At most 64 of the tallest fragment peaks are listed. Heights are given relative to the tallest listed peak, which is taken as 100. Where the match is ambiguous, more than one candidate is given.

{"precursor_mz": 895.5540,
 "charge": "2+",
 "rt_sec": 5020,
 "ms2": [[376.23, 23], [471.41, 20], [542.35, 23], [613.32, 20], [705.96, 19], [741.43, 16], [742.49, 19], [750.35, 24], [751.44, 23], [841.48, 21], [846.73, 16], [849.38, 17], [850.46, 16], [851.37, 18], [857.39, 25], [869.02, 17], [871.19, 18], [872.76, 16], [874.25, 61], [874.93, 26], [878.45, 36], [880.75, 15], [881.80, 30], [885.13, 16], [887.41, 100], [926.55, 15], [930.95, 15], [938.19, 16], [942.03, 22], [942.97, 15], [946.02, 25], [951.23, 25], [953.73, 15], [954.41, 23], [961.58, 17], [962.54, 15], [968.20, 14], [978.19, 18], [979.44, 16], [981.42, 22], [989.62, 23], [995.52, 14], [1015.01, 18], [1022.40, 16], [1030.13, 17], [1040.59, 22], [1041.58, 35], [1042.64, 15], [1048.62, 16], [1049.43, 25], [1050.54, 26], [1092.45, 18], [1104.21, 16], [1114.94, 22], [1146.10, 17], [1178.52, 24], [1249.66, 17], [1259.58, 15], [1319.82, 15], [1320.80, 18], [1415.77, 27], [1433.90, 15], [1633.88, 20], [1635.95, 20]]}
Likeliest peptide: [+229.1629]-QLAAQSLVFNLK[+229.1629]
Assignment confidence: 0.99
Close rivals: n/a
Calculated mass: 1789.0867 Da | Error: +3.7 ppm | Cleavages seen: 7 of 11 | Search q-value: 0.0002 | Observed mass: 1789.093 Da
Fragment annotation: {"y1": 376.23, "y4": 750.35, "y5": 849.38, "y7": 1049.43, "y10": 1319.82, "b2": 471.41, "b3": 542.35, "b4": 613.32, "b5": 741.43, "b8": 1040.59, "y11-NH3": 1415.77, "parent-NH3 2+": 887.41}

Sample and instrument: Taxon: Mus musculus. Digestion protease: trypsin. The measurements used LTQ Orbitrap Velos as the mass spectrometer and CID for fragmentation. MS2 resolution: low (0.5 m/z tolerance).